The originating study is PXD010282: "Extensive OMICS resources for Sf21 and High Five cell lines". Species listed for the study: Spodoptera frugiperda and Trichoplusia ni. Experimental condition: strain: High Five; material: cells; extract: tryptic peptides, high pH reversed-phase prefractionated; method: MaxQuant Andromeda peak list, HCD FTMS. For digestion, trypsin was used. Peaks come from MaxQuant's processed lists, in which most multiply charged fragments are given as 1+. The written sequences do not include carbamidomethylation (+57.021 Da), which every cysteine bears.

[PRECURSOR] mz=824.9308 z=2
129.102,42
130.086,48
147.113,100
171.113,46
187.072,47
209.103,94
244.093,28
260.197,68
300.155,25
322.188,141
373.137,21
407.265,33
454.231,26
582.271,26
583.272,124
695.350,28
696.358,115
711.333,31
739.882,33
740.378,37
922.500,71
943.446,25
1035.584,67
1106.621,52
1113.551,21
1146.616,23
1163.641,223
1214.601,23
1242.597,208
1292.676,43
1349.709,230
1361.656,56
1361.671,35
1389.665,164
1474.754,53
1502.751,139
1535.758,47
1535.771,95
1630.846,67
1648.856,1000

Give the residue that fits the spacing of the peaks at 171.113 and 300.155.
gap=129.042; residue=glutamate (E); residue mass=129.043

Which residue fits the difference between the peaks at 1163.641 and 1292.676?
A residue mass of 129.043, that of glutamate (E), matches the observed gap of 129.035.

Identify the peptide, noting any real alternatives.
LGEGEGALTREEFLK - 0.99

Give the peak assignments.
147.11 -> y1+, 260.20 -> y2+, 407.27 -> y3+, 922.50 -> y7+, 1035.58 -> y8+, 1106.62 -> y9+, 1163.64 -> y10+, 1292.68 -> y11+, 1349.71 -> y12+, 739.88 -> y13++, 1535.77 -> y14+, 171.11 -> b2+, 300.16 -> b3+, 1113.55 -> b11+, 1242.60 -> b12+, 1389.67 -> b13+, 1502.75 -> b14+, 129.10 -> y1-H2O+, 130.09 -> y1-NH3+, 1146.62 -> y10-NH3+, 1214.60 -> a12+, 1361.67 -> a13+, 1474.75 -> a14+, 1648.86 -> p+, 187.07 -> GE internal, 244.09 -> GEG internal, 373.14 -> GEGE internal, 740.38 -> y13++ isotope

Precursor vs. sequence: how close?
Against the calculated m/z of 824.9307, the error is +0.1 ppm.

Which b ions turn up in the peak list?
b2, b3, b11, b12, b13 and b14.